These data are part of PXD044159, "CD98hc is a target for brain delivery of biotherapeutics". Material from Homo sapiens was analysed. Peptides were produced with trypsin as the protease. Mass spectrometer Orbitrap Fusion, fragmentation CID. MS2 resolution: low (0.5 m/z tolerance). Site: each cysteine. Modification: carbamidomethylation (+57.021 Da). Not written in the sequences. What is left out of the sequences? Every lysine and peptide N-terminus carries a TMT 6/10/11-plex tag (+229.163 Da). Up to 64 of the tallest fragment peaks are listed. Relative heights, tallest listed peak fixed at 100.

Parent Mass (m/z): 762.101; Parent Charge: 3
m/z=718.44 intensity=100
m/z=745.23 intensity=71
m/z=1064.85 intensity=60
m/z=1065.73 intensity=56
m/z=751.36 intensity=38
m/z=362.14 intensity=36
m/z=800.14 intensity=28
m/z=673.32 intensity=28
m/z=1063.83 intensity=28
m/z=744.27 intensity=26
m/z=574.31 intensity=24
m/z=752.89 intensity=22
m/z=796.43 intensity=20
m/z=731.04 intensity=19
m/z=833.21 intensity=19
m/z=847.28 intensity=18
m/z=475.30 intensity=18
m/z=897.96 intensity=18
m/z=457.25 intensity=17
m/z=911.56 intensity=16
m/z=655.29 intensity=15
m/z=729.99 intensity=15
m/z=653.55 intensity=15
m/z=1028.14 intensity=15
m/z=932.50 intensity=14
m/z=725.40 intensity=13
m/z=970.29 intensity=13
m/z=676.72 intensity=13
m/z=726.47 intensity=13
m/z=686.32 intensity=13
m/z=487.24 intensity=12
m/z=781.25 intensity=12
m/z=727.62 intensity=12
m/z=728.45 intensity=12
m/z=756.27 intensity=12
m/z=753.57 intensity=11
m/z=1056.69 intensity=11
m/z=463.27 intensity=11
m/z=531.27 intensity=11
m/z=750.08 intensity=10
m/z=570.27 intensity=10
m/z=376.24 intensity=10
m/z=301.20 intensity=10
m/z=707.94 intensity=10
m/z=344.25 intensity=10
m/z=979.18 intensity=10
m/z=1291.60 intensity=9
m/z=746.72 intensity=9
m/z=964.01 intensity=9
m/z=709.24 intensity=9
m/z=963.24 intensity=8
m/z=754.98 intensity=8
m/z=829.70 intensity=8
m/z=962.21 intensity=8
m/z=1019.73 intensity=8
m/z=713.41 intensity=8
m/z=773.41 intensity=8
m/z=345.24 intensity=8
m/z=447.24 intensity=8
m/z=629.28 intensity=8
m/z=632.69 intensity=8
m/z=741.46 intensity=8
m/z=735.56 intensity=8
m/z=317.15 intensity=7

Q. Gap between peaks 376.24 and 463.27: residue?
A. Delta = 87.03; match: serine (S) (residue mass 87.03).

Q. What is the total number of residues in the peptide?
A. It contains 14 residues.

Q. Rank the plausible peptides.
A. DQNVFVAQKGFESK (prob. 0.99)

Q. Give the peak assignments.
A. 317.15 = a1 | 376.24 = y1 | 463.27 = y2 | 570.27 = b3-NH3 | 574.31 = y3-H2O | 686.32 = b4 | 745.23 = b9++ | 756.27 = prec-H2O+++ | 773.41 = b10++ | 796.43 = y5 | 800.14 = y10++ | 847.28 = b11++ | 911.56 = b12++ | 932.50 = b6

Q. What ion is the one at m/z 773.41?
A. The identity of the m/z 773.41 peak is b10++: the first 10 residues (DQNVFVAQKG), charge 2+.

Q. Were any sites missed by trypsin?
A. Number missed: 1, directly after K9.